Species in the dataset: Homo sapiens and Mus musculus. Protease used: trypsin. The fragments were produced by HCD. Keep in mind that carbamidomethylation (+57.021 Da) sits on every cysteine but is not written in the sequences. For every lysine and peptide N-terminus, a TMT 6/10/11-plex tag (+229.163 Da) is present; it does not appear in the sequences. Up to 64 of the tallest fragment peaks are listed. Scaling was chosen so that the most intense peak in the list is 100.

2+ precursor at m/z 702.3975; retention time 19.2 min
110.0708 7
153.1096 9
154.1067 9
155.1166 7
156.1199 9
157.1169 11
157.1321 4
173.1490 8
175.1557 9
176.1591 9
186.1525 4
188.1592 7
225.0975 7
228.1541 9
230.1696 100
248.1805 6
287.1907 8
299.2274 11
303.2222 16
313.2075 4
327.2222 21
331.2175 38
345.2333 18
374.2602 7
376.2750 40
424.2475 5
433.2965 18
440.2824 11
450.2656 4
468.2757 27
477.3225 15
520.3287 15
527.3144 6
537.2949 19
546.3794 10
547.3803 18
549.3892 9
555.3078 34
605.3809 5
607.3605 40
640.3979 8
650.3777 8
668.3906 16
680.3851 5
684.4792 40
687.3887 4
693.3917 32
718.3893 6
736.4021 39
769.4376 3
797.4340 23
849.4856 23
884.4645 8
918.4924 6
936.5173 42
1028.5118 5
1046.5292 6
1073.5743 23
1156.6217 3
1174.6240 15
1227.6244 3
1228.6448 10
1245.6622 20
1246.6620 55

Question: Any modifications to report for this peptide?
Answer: No modifications to list.

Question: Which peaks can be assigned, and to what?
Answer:
230.1696  whole tag
936.5173  y7+
607.3605  y4+
376.2750  y1+
736.4021  y5+
331.2175  b1+
555.3078  b3+
693.3917  precursor-H2O++
468.2757  b2+
797.4340  b5+
1073.5743  y8+
849.4856  y6+
537.2949  y8++
433.2965  y2+
668.3906  b4+
303.2222  a1+
520.3287  y3+
440.2824  a2+
640.3979  a4+
884.4645  b6+
650.3777  b4-H2O+
225.0975  internal HS
110.0708  H immonium
527.3144  a3+
718.3893  y5-H2O+
1028.5118  b8+
450.2656  b2-H2O+
769.4376  a5+

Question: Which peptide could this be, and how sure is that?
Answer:
- THSIESSGK (prob. 99%)

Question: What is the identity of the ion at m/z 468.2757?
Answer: Peak at m/z 468.2757, assigned b2+: the first 2 residues (TH), charge 1+.

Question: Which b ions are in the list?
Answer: b1, b2, b3, b4, b5, b6 and b8.

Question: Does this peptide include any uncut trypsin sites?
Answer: Missed cleavages: none.

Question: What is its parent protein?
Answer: Dual specificity mitogen-activated protein kinase kinase 4 (MAP2K4, P45985, Homo sapiens), residues 78 to 86 (not unique: other genes encoding it, 1).